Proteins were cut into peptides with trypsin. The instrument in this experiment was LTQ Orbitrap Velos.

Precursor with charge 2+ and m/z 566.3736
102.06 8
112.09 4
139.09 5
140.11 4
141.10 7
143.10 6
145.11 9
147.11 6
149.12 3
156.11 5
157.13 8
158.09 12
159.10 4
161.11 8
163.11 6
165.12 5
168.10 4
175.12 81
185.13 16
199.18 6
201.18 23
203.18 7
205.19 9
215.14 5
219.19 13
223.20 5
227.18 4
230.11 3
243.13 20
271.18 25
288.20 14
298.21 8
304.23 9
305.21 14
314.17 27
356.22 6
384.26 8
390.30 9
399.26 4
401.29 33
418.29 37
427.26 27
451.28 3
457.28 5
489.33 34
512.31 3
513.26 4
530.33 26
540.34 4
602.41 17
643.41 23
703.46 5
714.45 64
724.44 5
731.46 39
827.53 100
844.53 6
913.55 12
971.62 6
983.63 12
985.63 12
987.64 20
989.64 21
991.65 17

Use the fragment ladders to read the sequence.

The uncharged mass of the precursor at m/z 566.3736 (2+) is 1130.733 Da.

Take water plus a proton (19.018) as the start and read the y series from the C-terminus:
y1 175.12: +156.10 = R
y2 288.20: +113.08 = L/I
y3 401.29: +113.09 = L/I
y4 530.33: +129.04 = E
y5 643.41: +113.08 = L/I
y6 714.45: +71.04 = A
From the last y ion up to MH+: 417.29 = L/I with the terminal +304.21

Here is the b series, read from the N-terminus and starting from a proton (1.007):
b1 418.29: +417.28 = L/I with the terminal +304.21
b2 489.33: +71.04 = A
b3 602.41: +113.08 = L/I
b4 731.46: +129.05 = E
b5 844.53: +113.07 = L/I
From the final b ion to the full peptide (MH+, water subtracted): 269.20 = a gap consistent with L/I + R

Peptide matched to the spectrum: (itraq8)-IAIEIIR, computed mass 1130.733 Da. The ladders do not distinguish L from I.

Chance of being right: 99%
Fragment annotation: y(1) (175.12), y(2) (288.20), y(3) (401.29), y(4) (530.33), y(5) (643.41), y(6) (714.45), b(1) (418.29), b(2) (489.33), b(3) (602.41), b(4) (731.46), b(5) (844.53), y(1)-NH3 (158.09), y(2)-NH3 (271.18), y(3)-NH3 (384.26), a(1) (390.30), a(4) (703.46), internal AI-CO (157.13), internal AI (185.13), internal II-CO (199.18), internal IE-CO (215.14), internal II (227.18), internal IE (243.13), internal AIE (314.17), internal IEI (356.22), internal AIEI (427.26), immonium E (102.06), immonium R-NH3 (112.09), tag ion (305.21)